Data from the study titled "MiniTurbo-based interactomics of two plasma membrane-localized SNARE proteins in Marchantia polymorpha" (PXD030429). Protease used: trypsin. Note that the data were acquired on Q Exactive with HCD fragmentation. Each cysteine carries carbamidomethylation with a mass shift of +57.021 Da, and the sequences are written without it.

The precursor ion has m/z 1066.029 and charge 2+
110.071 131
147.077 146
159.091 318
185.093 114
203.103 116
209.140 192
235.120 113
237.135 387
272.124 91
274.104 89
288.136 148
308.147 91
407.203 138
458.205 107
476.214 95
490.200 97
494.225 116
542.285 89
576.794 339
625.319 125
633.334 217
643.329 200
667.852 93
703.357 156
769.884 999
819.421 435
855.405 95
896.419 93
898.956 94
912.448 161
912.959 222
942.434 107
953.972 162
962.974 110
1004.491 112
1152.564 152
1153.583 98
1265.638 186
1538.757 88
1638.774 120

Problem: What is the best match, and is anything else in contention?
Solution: HVPHATPDSPIISADVWTTS 99%

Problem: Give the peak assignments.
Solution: 110.071 (immonium H), 159.091 (immonium W), 185.093 (internal-SP), 203.103 (internal-TT), 209.140 (a2), 235.120 (internal-PH), 237.135 (b2), 274.104 (internal-SAD), 288.136 (internal-WT), 308.147 (y3), 407.203 (internal-PHAT), 476.214 (y4-H2O), 494.225 (y4), 542.285 (b5), 576.794 (b11 2+), 625.319 (b6-H2O), 633.334 (b12 2+), 643.329 (b6), 667.852 (b13-H2O 2+), 703.357 (b14-H2O 2+), 769.884 (b15 2+), 819.421 (b16 2+), 855.405 (b8), 912.448 (b17 2+), 942.434 (b9), 953.972 (b18-H2O 2+), 962.974 (b18 2+), 1004.491 (b19-H2O 2+), 1152.564 (b11), 1538.757 (b15)

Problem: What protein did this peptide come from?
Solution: Molybdopterin biosynthesis protein CNX1 (AXG93_4295s1190, A0A176WB58), residues 632 to 651 (not unique: other genes encoding it, 1).

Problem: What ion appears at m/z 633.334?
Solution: The ion observed at m/z 633.334 is b12 2+. It represents the first 12 residues (HVPHATPDSPII), charge 2+.

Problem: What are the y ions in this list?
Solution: y3 and y4.